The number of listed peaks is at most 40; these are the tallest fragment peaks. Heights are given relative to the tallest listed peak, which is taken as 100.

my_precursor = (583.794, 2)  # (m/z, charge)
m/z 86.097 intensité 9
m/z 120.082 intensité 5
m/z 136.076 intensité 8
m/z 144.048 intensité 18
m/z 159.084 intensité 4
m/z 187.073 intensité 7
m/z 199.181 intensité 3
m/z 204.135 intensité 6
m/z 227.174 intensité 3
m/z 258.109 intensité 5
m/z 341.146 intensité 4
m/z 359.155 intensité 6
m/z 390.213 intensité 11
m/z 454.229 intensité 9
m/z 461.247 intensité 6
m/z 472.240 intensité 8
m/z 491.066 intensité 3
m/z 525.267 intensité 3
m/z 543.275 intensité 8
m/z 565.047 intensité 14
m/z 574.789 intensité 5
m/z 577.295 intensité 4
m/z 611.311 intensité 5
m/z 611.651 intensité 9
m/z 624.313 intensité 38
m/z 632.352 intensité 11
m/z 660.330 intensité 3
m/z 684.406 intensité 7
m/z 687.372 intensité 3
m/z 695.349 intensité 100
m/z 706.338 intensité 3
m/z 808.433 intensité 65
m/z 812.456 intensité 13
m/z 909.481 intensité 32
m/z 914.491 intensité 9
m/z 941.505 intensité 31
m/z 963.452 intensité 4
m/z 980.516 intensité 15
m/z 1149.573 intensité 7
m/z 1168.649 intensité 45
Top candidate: ADATLAYAWGK (99%)
Mods: none | Bonds covered: 8 of 10 | Neutral mass: 1165.573 Da | Residues whose order the peaks leave open: A1-D2, G10-K11
Assigned peaks:
- 86.10: imm. L/I
- 136.08: imm. Y
- 187.07: b2
- 204.14: y2
- 258.11: b3
- 341.15: b4-H2O
- 359.16: b4
- 390.21: y3
- 454.23: b5-H2O
- 461.25: y4
- 472.24: b5
- 525.27: b6-H2O
- 543.28: b6
- 574.79: prec-H2O^2
- 624.31: y5
- 695.35: y6
- 706.34: b7
- 808.43: y7
- 909.48: y8
- 963.45: b9
- 980.52: y9

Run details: Species sampled: Pseudomonas fluorescens. Peptides were produced with trypsin as the protease. Acquisition instrument: TripleTOF 6600.